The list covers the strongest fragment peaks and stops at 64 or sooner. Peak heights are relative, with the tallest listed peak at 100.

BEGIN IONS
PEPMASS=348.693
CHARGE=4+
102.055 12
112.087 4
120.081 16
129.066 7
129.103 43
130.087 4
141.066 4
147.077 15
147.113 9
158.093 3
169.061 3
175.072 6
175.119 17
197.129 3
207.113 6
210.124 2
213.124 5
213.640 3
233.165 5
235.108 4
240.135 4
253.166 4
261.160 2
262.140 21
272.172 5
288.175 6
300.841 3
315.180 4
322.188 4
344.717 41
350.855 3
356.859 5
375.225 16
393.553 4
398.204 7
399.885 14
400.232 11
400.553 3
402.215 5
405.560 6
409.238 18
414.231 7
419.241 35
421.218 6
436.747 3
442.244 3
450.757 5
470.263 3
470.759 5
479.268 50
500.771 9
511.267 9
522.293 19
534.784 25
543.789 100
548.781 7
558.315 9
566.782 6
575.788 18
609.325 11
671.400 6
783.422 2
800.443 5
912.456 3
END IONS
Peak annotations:
| m/z | ion |
|---|---|
| 175.12 | y1 +R |
| 322.19 | y2 +F |
| 419.24 | y3 +P |
| 210.12 | y3++ |
| 288.18 | y4++ +R |
| 344.72 | y5++ +L |
| 409.24 | y6++ +E |
| 511.27 | y8++ +GM[+15.9949] |
| 575.79 | y9++ +E |
| 609.33 | b10++ |
| 158.09 | y1-NH3 |
| 402.22 | y3-NH3 |
| 558.32 | y4-NH3 |
| 671.40 | y5-NH3 |
| 800.44 | y6-NH3 |
| 400.23 | y6-H2O++ |
| 479.27 | y8-CH4SO++ |
| 543.79 | y9-CH4SO++ |
| 566.78 | y9-H2O++ |
| 102.06 | immonium E |
| 112.09 | immonium R-NH3 |
| 120.08 | immonium F |
Possible sequences:
1. LKEGM[+15.9949]ELRPFR, 99%
Modified residues: oxidation on M5
Formula: C61H102N18O17S
Calculated mass: 1390.7391 Da
Intensity explained: 55%
Precursor neutral mass: 1390.743 Da
Residues whose order the peaks leave open: L1-K2, G4-M5

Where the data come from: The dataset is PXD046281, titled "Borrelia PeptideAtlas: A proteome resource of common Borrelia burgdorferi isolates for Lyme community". In terms of species, the sample is from Borreliella burgdorferi. Recorded for this sample: run type: fraction series; strain: B31-5A4; extract: total proteome, high pH reversed-phase fractionation; fraction: fraction 9.